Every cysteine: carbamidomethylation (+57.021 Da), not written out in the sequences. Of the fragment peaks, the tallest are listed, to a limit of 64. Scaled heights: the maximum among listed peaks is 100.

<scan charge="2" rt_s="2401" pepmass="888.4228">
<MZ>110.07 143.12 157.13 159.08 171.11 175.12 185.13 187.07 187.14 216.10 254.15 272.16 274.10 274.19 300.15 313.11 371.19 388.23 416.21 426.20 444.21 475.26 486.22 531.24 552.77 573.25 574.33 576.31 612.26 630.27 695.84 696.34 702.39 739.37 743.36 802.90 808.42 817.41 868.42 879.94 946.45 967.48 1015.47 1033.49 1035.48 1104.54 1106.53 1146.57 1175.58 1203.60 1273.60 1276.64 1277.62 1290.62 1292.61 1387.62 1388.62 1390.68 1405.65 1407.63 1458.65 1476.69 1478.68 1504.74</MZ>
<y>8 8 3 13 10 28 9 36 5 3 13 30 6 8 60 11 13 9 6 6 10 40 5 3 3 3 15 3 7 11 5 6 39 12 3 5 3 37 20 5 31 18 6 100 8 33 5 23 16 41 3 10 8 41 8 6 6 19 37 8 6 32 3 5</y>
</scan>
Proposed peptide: DAIADSGLSEDQVSNVR (0.99)
PTMs: none; Error: -1.3 ppm; Intensity explained: 72%; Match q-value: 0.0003; Observed mass: 1774.831 Da
Peak identities: 1033.49 [y9]; 300.15 [b3]; 1203.60 [y11]; 1290.62 [y12]; 475.26 [y4]; 702.39 [y6]; 817.41 [y7]; 1405.65 [y13]; 187.07 [b2]; 1476.69 [y14]; 946.45 [y8]; 272.16 [a3]; 175.12 [y1]; 1146.57 [y10]; 574.33 [y5]; 159.08 [a2]; 371.19 [b4]; 630.27 [b7]; 171.11 [internal GL]; 388.23 [y3]; 185.13 [internal AI]; 143.12 [internal GL-CO]; 274.19 [y2]; 612.26 [b7-H2O]; 1388.62 [b14]; 274.10 [internal ADS]; 486.22 [b5]; 573.25 [b6]; 1273.60 [y12-NH3]; 743.36 [b8]; 157.13 [internal AI-CO]

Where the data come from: The digest was prepared with trypsin. Peptides were fragmented with HCD and the spectra were recorded on Q Exactive.